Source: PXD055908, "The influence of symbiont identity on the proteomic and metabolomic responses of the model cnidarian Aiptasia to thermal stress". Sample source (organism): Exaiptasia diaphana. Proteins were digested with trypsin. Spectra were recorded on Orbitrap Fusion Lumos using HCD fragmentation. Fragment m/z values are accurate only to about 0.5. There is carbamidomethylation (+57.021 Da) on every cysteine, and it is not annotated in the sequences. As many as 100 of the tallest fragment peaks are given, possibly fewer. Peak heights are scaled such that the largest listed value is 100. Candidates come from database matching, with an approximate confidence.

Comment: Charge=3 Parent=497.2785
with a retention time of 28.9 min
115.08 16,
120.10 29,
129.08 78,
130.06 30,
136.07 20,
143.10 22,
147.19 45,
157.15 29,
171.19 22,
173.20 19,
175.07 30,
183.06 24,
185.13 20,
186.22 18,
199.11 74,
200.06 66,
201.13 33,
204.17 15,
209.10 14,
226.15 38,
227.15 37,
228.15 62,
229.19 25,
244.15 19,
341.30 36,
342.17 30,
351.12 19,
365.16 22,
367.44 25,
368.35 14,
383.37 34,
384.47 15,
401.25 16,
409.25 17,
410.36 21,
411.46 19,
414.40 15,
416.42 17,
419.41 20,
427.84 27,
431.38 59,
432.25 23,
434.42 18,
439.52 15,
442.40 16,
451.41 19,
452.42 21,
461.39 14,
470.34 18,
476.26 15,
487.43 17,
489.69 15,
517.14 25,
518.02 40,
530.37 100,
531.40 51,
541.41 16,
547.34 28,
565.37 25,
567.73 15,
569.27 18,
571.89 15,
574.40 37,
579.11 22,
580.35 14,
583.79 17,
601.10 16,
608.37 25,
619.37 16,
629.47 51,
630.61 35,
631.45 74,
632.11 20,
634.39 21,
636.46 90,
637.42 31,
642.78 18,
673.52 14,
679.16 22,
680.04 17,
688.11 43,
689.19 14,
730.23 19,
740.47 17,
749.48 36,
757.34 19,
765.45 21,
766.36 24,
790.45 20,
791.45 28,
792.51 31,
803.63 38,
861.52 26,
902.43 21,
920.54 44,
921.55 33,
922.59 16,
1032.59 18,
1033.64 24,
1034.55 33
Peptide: NIHSLAPQVVNAAR
Conf.: high
Modified residues: none
Elemental formula: C64H108N22O19
Calculated monoisotopic mass: 1488.8161 Da
Precursor error: -1.6 ppm
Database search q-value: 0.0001
From protein: ILEI/PANDER domain-containing protein (A0A913XWV2)
Residues: 482-495
Species: Exaiptasia diaphana
Measured neutral mass: 1488.814 Da
Residues whose order the peaks leave open: N1-I2, H3-L5, V10-R14
Matched peaks: 530.37 [y(5)] | 629.47 [y(6)] | 427.84 [y(8)++] | 632.11 [y(12)++] | 565.37 [b(5)] | 636.46 [b(6)] | 367.44 [b(7)++] | 861.52 [b(8)] | 157.15 [y(1)-H2O] | 547.34 [b(5)-H2O] | 619.37 [b(6)-NH3] | 228.15 [b(2) or y(2)-H2O] | 431.38 [y(4) or b(8)++] | 637.42 [b(6) isotope]